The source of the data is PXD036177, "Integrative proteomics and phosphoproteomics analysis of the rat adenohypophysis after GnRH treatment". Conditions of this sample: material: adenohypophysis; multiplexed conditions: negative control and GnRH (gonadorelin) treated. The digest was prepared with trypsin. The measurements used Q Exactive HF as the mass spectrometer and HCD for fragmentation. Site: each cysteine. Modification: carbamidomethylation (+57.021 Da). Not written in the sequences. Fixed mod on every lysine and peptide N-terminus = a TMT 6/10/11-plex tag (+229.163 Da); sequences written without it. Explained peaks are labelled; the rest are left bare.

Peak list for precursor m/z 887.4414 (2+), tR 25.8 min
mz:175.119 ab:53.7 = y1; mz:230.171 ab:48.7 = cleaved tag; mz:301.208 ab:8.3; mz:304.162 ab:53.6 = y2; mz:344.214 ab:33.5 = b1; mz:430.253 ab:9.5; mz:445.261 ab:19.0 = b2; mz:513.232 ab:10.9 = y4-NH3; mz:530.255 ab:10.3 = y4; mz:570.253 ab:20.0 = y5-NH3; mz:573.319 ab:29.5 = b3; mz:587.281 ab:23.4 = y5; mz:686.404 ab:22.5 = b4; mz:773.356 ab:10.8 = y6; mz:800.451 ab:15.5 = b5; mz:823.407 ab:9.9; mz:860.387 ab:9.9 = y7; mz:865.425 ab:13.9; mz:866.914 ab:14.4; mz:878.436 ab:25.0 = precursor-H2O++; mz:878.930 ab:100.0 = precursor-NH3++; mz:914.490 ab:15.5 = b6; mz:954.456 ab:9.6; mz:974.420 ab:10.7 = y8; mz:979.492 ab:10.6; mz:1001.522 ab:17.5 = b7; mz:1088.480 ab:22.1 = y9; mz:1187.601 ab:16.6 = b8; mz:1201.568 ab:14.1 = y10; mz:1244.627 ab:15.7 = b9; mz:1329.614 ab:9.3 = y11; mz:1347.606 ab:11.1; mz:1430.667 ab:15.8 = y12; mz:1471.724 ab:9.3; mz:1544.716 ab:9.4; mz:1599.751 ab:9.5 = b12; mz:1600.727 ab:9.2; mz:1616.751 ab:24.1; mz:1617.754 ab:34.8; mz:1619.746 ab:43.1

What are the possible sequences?
NTQINNSWGPEER, probability 0.99

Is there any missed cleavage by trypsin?
No.

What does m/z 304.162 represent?
It is y2 at m/z 304.162: the last 2 residues (ER), charge 1+.

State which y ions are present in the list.
y1, y2, y4, y5, y6, y7, y8, y9, y10, y11 and y12.

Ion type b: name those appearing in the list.
b1, b2, b3, b4, b5, b6, b7, b8, b9 and b12.